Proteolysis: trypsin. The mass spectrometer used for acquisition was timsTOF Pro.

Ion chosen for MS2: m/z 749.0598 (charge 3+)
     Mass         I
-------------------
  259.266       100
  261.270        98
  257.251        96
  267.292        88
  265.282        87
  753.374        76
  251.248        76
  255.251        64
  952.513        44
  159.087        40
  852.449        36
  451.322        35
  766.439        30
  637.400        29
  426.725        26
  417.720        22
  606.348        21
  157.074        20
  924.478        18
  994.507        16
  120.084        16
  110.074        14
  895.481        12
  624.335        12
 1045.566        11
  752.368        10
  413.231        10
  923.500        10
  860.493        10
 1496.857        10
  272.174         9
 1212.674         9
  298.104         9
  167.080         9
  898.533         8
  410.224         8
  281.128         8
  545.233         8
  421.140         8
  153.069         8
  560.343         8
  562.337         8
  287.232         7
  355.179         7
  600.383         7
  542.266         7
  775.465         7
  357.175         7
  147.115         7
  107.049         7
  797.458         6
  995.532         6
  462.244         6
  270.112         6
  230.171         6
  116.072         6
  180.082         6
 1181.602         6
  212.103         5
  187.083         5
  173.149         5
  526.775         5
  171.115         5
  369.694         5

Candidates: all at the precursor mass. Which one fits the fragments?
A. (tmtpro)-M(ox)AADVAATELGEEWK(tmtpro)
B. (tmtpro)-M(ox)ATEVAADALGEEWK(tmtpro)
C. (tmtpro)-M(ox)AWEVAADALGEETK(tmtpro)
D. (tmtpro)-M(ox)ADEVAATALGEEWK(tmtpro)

Best fit: B
Series b and y, matched ions: 5 for A, 10 for B, 1 for C and 5 for D.

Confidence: very high
Fragment ions: 357.18 is internal VAAD, 451.32 is y1, 624.34 is b3, 637.40 is y2, 753.37 is b4, 766.44 is y3, 852.45 is b5, 895.48 is y4, 923.50 is b6, 952.51 is y5, 994.51 is b7